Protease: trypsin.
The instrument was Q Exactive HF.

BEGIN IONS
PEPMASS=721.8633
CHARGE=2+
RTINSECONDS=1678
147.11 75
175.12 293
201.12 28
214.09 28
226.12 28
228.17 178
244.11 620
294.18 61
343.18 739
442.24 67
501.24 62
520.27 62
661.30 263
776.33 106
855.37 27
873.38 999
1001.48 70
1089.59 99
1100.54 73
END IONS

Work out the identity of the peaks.
y1+ +R 175.12
y5+ 661.30
y6+ +D 776.33
y7+ +P 873.38
y8+ +K 1001.48
y8++ 501.24
y9+ +V 1100.54
b2+ +GW 244.11
b3+ +V 343.18
b4+ +V 442.24
y7-H2O+ 855.37
internal VK 228.17

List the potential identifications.
GWVVKPDGEHYR, 99%

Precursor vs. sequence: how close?
The mass error is +1.2 ppm, as the calculated m/z is 721.8624.

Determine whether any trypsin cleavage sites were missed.
None.